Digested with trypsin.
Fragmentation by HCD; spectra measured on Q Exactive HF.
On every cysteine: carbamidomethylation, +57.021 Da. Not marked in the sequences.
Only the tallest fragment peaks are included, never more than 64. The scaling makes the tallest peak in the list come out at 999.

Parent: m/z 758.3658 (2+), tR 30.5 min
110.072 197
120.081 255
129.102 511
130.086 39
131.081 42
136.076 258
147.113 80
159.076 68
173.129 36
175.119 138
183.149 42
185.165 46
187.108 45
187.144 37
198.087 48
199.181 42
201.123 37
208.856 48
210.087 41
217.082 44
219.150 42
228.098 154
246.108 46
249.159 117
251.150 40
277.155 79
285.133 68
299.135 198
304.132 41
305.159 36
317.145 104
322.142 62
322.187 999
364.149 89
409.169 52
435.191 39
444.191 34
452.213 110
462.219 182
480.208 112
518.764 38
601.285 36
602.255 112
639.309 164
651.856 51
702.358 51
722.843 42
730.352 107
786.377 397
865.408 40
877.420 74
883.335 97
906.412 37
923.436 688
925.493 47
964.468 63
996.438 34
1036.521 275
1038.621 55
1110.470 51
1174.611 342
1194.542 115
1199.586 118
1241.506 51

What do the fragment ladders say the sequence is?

With a charge of 2+, the precursor at m/z 758.3658 amounts to 1514.717 Da as a neutral molecule.

Series: y; read from: C-terminus; start: water plus a proton (19.018):
y1 175.119: +156.101 = R
y2 322.187: +147.068 = F
y 639.309: +317.122 = possibly M + W (order not shown)
y 786.377: +147.068 = F
y 923.436: +137.059 = H
y 1036.521: +113.085 = L/I
y 1199.586: +163.065 = Y
The last y ion falls 316.14 short of MH+, which corresponds to possibly C(+57.02) + R (order not shown)

b ladder as read from the N-terminus, with a proton (1.007) as the base:
b2 159.076: +158.069 = possibly A + S, or G + T (order not shown)
b3 246.108: +87.032 = S
b4 317.145: +71.037 = A
b5 480.208: +163.063 = Y
b7 730.352: +250.144 = possibly H + L/I (order not shown)
b8 877.420: +147.068 = F
b 1194.542: +317.122 = possibly M + W (order not shown)
From the last b ion up to MH+ less water: 303.17 = possibly F + R (order not shown)

Together the steps give <158.069>SAYLHF<317.122>FR, with each open stretch written as its mass. Any L could be I.

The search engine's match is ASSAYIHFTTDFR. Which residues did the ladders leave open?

AS weighs 158.069, for the gap of 158.069.
TTD weighs 317.122, for the gap of 317.122.
Its calculated mass is 1514.715 Da, and the precursor gives 1514.717.

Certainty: 0.99
Interpreted peaks:
  322.187 y2
  923.436 y7
  786.377 y6
  1036.521 y8
  136.076 immonium Y
  120.081 immonium F
  299.135 b4-H2O
  110.072 immonium H
  462.219 y7++
  639.309 y5
  228.098 b3-H2O
  175.119 y1
  1199.586 y9
  249.159 int YI-CO
  1194.542 b11
  480.208 b5
  452.213 a5
  730.352 b7
  317.145 b4
  364.149 int TDF
  277.155 int YI
  877.420 b8
  159.076 b2
  285.133 int HF
  322.142 int SAY
  409.169 int SSAY
  702.358 a7
  246.108 b3
  217.082 int TD
  722.843 y12++
  131.081 a2
  304.132 int SAY-H2O
  251.150 int IH
  518.764 y8++
  906.412 y7-NH3
  305.159 y2-NH3